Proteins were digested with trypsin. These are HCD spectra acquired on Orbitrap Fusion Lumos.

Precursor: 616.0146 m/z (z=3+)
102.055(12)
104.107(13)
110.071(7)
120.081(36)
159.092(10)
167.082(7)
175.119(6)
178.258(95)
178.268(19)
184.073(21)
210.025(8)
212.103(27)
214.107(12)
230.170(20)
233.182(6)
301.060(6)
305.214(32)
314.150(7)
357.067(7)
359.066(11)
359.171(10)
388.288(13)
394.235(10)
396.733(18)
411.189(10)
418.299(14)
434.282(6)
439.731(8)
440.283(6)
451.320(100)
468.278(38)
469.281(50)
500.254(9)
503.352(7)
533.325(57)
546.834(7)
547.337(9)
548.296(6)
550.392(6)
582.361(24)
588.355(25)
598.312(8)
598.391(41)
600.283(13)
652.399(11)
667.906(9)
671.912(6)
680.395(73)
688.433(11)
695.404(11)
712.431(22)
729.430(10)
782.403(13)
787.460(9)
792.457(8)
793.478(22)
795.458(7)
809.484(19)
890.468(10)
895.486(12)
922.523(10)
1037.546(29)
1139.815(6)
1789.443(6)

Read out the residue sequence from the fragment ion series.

The precursor m/z of 616.0146 at charge 3+ translates to a neutral mass of 1845.022 Da.

y-ion series, C-terminus onward, starting at 19.018 (water plus a proton):
y1 451.320: +432.302 = K(+304.21)
y2 598.391: +147.071 = F
y3 712.431: +114.040 = N
y4 809.484: +97.053 = P
From the last y ion to the intact peptide (MH+): 1036.55 = residues not identified by this step

In the b series, reading runs from the N-terminus and begins at a proton (1.007):
b1 418.299: +417.292 = L/I with the terminal +304.21
b2 533.325: +115.026 = D
b3 680.395: +147.070 = F
b4 793.478: +113.083 = L/I
b5 922.523: +129.045 = E
b6 1037.546: +115.023 = D

Peptide matched to the spectrum: [TMTpro]-LDFIEDPNFK[TMTpro], computed mass 1845.017 Da. The masses do not tell L from I, so that choice is not read from the ladders.

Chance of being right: 0.99
Assigned peaks: 451.320 y1; 680.395 b3; 533.325 b2; 598.391 y2; 120.081 imm(F); 305.214 cleaved tag; 1037.546 b6; 212.103 internal PN; 712.431 y3; 793.478 b4; 809.484 y4; 396.733 y4-NH3++; 418.299 b1; 102.055 imm(E); 695.404 y3-NH3; 652.399 a3; 922.523 b5; 359.171 internal PNF; 792.457 y4-NH3